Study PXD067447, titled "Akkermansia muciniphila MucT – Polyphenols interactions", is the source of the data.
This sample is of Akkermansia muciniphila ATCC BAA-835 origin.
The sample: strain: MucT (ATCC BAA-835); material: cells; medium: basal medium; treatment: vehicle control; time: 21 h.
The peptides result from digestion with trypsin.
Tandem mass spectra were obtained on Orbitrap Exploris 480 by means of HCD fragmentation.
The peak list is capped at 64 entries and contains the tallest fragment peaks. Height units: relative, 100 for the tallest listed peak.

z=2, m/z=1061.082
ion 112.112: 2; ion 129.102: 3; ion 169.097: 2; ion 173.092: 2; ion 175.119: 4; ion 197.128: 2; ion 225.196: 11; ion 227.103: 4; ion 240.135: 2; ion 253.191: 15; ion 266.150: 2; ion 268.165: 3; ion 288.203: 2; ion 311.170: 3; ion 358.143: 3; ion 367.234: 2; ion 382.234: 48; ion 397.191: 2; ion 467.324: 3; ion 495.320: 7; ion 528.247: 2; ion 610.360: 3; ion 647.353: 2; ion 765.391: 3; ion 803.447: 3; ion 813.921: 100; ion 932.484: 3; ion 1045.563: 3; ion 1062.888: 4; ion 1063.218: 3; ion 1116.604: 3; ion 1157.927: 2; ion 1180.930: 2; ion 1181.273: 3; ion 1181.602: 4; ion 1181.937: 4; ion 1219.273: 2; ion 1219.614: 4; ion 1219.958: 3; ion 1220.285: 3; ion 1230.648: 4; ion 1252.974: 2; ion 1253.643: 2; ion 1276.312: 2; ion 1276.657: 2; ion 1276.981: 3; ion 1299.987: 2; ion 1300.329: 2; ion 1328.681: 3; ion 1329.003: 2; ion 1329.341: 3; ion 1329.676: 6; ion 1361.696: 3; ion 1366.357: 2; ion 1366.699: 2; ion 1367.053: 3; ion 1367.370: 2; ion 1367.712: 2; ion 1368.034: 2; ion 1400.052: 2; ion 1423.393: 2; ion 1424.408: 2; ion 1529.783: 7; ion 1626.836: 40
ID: (+26)-LLEIPPAMNALEGVVMELR (85%); alternatively something unlisted (15%)
Bond coverage: 13 of 18
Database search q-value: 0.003
Protein: Malate dehydrogenase (mdh, B2UKY5)
Precursor neutral mass: 2120.149 Da
Stretches of unproven order: L1-L2, P6-A7, G13-V14, V15-E17
Annotated peaks: 112.112 (a1); 169.097 (internal PA); 175.119 (y1); 225.196 (a2); 253.191 (b2); 266.150 (internal PPA); 288.203 (y2); 382.234 (b3); 397.191 (internal PPAM); 467.324 (a4); 495.320 (b4); 647.353 (y5); 765.391 (y14++); 803.447 (y7); 813.921 (y15++); 932.484 (y8); 1045.563 (y9); 1116.604 (y10); 1230.648 (y11); 1361.696 (y12); 1529.783 (y14); 1626.836 (y15)